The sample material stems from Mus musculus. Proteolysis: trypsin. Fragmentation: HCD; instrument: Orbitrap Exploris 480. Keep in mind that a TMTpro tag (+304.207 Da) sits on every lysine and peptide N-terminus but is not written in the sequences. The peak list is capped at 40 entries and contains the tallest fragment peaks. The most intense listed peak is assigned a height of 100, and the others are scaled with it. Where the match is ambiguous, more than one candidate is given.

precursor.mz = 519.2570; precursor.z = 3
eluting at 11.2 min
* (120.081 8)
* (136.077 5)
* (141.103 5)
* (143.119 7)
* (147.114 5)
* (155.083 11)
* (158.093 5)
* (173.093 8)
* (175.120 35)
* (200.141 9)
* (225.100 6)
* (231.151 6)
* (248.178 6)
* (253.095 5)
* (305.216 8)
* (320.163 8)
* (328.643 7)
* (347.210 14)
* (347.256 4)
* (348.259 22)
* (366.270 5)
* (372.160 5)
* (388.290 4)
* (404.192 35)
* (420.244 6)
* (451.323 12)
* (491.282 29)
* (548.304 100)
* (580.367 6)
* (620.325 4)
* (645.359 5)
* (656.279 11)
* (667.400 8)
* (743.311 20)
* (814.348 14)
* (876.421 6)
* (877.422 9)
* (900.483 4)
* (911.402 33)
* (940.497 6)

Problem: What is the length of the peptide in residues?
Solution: Length: 13 residues.

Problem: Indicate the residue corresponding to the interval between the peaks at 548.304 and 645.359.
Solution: The spacing comes out at 97.055. That corresponds to proline (P), residue mass 97.053.

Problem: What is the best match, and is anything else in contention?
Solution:
1. ADGPPASHDGGDR | near certain

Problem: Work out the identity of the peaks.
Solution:
548.304 → b3
175.120 → y1
404.192 → y4
911.402 → y9
491.282 → b2
348.259 → a1
743.311 → y7
814.348 → y8
155.083 → GP internal
656.279 → y6
305.216 → whole tag
328.643 → y6(2+)
225.100 → SH internal
372.160 → y7(2+)
253.095 → HD internal
645.359 → b4
158.093 → y1-NH3
900.483 → b7

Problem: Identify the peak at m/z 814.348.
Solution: It is y8 at m/z 814.348: the last 8 residues (ASHDGGDR), charge 1+.

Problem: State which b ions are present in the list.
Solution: b2, b3, b4 and b7.